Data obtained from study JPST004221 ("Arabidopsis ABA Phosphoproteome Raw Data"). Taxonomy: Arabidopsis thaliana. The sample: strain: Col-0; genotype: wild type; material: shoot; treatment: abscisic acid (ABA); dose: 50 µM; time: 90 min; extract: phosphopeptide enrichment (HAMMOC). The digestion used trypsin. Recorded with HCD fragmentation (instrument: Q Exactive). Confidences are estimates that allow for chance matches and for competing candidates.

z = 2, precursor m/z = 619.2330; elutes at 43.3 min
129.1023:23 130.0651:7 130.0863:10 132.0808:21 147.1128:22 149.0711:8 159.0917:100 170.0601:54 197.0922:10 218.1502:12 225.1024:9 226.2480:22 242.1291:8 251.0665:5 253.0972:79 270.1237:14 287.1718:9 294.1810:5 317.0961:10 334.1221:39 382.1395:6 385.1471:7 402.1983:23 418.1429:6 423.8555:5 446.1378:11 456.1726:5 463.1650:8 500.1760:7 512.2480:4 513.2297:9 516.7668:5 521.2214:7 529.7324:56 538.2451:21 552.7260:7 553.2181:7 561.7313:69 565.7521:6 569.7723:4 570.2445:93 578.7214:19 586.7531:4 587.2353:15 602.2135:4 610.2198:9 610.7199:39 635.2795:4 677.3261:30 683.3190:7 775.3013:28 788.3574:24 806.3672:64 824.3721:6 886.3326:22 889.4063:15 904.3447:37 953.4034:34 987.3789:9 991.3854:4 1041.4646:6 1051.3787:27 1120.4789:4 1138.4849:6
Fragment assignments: 129.1023 -> y1-H2O, 130.0863 -> y1-NH3, 147.1128 -> y1, 159.0917 -> immonium W, 218.1502 -> y2, 270.1237 -> b2-CH4SO, 287.1718 -> y3-H3PO4, 334.1221 -> b2, 385.1471 -> y3, 402.1983 -> y4-H3PO4, 463.1650 -> b3, 500.1760 -> y4, 570.2445 -> p-H3PO4²⁺, 587.2353 -> p-CH4SO²⁺, 610.7199 -> p-NH3²⁺, 677.3261 -> y6-H3PO4, 775.3013 -> y6, 806.3672 -> y7-H3PO4, 886.3326 -> y7-H2O, 904.3447 -> y7, 953.4034 -> y8-H3PO4, 987.3789 -> y8-CH4SO, 1051.3787 -> y8
Match: WM[Oxidation]EFQDS[Phospho]AK - very high
Formula: C51H73N12O20PS | Theoretical neutral mass: 1236.4522 Da | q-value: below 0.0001